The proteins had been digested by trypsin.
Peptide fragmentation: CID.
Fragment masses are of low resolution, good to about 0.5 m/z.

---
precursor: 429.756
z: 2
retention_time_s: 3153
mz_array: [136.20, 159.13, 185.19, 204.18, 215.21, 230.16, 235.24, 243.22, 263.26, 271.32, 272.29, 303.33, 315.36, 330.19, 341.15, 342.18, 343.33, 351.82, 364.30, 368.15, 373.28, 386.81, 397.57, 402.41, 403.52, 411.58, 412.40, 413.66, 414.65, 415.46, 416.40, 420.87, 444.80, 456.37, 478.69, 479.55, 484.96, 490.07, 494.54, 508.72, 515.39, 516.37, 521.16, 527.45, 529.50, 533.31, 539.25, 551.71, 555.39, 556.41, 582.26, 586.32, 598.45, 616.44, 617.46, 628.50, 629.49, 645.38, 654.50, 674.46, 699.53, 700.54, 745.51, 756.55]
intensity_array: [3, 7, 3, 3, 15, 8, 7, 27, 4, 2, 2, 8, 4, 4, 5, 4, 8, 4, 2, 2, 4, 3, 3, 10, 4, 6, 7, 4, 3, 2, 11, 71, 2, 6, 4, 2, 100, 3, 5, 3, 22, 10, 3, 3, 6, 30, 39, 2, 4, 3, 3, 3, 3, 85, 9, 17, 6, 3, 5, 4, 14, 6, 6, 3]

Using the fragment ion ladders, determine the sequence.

The precursor ion (m/z 429.756, charge 2+) has a neutral mass of 857.497 Da.

y series, read from the C-terminus, beginning at water plus a proton (19.018):
y2 303.33: +284.31 = a gap (could be F + H, or H + M(+15.99), or K/Q + R, in either order)
y3 416.40: +113.07 = L/I
y4 529.50: +113.10 = L/I
y5 616.44: +86.94 = S
y6 745.51: +129.07 = E
From the final y ion to the full peptide (MH+): 112.99 = L/I

b ions: N-terminus first, starting mass one proton (1.007):
b2 243.22: +242.21 = a gap (could be E + L/I, or K/Q + N, in either order)
b3 330.19: +86.97 = S

Together the steps give LESLL[284.31 Da], with each open stretch written as its mass. Each L may be isoleucine.

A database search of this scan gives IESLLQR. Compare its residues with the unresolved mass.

QR weighs 284.160, for the gap of 284.31.
Its calculated mass is 857.497 Da, and the precursor gives 857.497.

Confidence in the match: 90%
Annotated peaks: {"215.21": "a2", "243.22": "b2", "303.33": "y2", "330.19": "b3", "416.40": "y3", "420.87": "parent-H2O^2+", "529.50": "y4", "598.45": "y5-H2O", "616.44": "y5", "617.46": "y5 M+1", "745.51": "y6"}